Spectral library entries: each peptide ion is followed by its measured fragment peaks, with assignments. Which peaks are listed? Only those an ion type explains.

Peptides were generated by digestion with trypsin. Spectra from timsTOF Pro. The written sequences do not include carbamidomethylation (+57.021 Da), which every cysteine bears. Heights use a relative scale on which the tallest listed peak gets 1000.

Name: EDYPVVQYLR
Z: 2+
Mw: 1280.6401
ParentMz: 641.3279
Mass	int	ion
245.0727	22	b(2)
390.1319	16	b(3)-H2O
434.2352	19	y(3)-NH3
451.2620	35	y(3)
505.2000	26	b(4)
579.3212	192	y(4)
587.3200	21	int(PVVQY)
678.3911	585	y(5)
777.4580	209	y(6)
874.5110	1000	y(7)
1037.5825	28	y(8)
1038.5829	32	y(8) isotope
Confidence: 99%

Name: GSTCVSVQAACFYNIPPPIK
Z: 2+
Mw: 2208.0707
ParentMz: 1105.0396
Mass	int	ion
406.1382	11	b(4)
505.2116	14	b(5)
551.3535	259	y(5)
592.2336	16	b(6)
664.4307	11	y(6)
673.2983	88	b(7)-H2O
778.4768	15	y(7)
801.3604	21	b(8)-H2O
819.3619	45	b(8)
890.4062	20	b(9)
941.5421	26	y(8)
961.4478	15	b(10)
1248.6381	66	y(10)
1319.6841	45	y(11)
1390.7439	15	y(12)
1658.7229	36	b(15)
2209.0688	1000	parent
Confidence: 99%

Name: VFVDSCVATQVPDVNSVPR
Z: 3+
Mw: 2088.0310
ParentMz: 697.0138
Mass	int	ion
272.1573	35	int(VAT)
272.1691	43	y(2)
426.1979	43	int(PDVN)
461.2337	51	b(4)
572.3125	96	y(5)
671.3835	150	y(6)
708.2996	58	b(6)
769.3875	33	y(7)-NH3
786.4144	135	y(7)
807.3671	72	b(7)
883.4593	1000	y(8)
982.5326	33	y(9)
1107.5105	35	b(10)
1110.5962	32	y(10)
Confidence: 99%